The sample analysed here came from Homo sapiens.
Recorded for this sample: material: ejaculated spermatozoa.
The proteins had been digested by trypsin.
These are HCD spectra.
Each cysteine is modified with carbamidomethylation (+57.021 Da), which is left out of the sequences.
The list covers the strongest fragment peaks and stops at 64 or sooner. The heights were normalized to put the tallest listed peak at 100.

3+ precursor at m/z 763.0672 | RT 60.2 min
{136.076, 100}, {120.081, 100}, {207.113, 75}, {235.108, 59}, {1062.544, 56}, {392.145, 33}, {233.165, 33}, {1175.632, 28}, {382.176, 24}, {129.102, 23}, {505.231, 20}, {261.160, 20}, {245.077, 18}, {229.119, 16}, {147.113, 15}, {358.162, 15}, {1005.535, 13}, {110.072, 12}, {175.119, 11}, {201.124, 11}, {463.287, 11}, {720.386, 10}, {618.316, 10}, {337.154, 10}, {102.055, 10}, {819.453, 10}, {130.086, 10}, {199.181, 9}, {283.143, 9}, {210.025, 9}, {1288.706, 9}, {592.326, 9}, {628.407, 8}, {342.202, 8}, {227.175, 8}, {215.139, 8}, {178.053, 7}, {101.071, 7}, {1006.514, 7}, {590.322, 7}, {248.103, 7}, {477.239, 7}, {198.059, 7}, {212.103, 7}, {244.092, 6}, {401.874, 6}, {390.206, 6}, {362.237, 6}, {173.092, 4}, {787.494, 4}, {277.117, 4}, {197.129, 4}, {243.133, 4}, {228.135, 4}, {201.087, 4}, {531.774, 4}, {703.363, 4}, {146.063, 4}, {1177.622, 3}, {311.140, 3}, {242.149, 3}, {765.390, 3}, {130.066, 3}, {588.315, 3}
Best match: AYFILDEFLLGGEVQETSKK
Probability: 99%
Alternative assignments: none in contention
PTMs: none | Formula: C106H163N23O33 | Monoisotopic mass: 2286.1784 Da | Mass error: +0.6 ppm | Share of listed intensity explained: 83% | Order taken from the database: A1-Y2, I4-F8, G12-E13, S18-K19
Marked peaks:
imm Q 101.071
imm E 102.055
imm F 120.081
y1-H2O 129.102
y1-NH3 130.086
imm Y 136.076
y1 147.113
int(IL-CO) 199.181
int(LD-CO) 201.124
a2 207.113
int(IL) 227.175
int(VQ) 228.135
int(LD) 229.119
int(FI-CO) 233.165
b2 235.108
int(GGE) 244.092
int(DE) 245.077
int(FI) 261.160
int(EF) 277.117
int(YF-CO) 283.143
int(YF) 311.140
int(ILD) 342.202
int(LDE) 358.162
y3 362.237
b3 382.176
int(DEF) 392.145
y4 463.287
int(LDEF) 505.231
y10++ 531.774
y11++ 588.315
y5 592.326
y6-NH3 703.363
y6 720.386
y7 819.453
y9 1005.535
y10 1062.544
y11 1175.632
y12 1288.706